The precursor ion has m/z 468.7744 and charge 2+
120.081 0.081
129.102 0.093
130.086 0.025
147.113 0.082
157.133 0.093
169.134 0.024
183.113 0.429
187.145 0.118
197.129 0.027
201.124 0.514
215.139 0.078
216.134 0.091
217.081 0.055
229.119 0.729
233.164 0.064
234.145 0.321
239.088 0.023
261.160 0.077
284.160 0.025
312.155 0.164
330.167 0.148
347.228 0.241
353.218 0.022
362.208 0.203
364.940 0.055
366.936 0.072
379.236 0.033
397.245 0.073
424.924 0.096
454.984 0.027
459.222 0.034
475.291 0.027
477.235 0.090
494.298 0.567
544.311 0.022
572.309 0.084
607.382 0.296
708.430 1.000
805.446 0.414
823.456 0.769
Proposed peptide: IN(deam)TIFISK - 99%
Chemical formula: C44H73N9O13; Mass error: +1.6 ppm; Matched intensity: 86%; Bond coverage: 7 of 7; Taxon: Homo sapiens; Neutral mass: 935.534 Da
Explained peaks: y1 +K at 147.11 | y2 +S at 234.15 | y3 +I at 347.23 | y4 +F at 494.30 | y5 +I at 607.38 | y6 +T at 708.43 | y7 +N(deam) at 823.46 | b2 +IN(deam) at 229.12 | b3 +T at 330.17 | y1-H2O at 129.10 | y1-NH3 at 130.09 | y2-H2O at 216.13 | y7-H2O at 805.45 | b3-H2O at 312.16 | b5-H2O at 572.31 | a2 at 201.12 | internal-TI-CO at 187.15 | internal-TI-H2O at 197.13 | internal-TI at 215.14 | internal-N(deam)T at 217.08 | internal-IF-CO at 233.16 | internal-IF at 261.16 | internal-TIF at 362.21 | internal-TIFI at 475.29 | internal-N(deam)TIF at 477.24 | imm(F) at 120.08

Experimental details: This sample is of Homo sapiens origin. For digestion, trypsin was used. Frag. method: HCD.